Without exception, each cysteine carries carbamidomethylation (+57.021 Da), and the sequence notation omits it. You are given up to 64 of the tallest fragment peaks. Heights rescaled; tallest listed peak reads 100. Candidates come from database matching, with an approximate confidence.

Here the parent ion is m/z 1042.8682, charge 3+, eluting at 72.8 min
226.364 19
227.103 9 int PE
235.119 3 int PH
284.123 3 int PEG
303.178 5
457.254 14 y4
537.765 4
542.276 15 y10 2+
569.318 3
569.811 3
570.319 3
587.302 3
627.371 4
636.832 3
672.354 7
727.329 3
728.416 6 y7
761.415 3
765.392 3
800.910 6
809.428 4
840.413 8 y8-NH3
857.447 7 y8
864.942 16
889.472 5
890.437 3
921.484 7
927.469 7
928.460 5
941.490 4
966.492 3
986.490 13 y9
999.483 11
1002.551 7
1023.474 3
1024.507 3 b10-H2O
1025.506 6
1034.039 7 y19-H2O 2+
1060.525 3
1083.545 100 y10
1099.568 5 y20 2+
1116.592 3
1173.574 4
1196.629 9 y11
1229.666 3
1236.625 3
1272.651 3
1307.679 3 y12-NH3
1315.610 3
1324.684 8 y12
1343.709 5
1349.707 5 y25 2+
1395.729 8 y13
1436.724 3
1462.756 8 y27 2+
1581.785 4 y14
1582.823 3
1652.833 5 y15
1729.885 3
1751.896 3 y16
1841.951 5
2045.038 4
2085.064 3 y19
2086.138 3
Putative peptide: TTPEGSELNIPHVVAWAQIPEETGLPQGR
Confidence in the match: very high, 99%
Chemical formula: C138H216N38O45
Theoretical neutral mass: 3125.5782 Da
Precursor error: +1.5 ppm
Backbone bonds with an ion: 15 of 28
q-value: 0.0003
From protein: Calmodulin-regulated spectrin-associated protein 2 (CAMSAP2, Q08AD1)
Position in protein: 723-751
Residues the ladder does not order: P3-E4, G5-N9, P11-V13, T23-L25, P26-R29

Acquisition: The material is from Homo sapiens. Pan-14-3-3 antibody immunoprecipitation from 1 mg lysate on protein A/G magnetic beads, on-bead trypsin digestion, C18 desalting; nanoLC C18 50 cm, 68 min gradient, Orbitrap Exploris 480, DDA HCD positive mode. Conditions of this sample: strain: MCF7; material: cells; extract: pan-14-3-3 immunoprecipitation. Peptides were generated by digestion with trypsin. These are HCD spectra acquired on Orbitrap Exploris 480.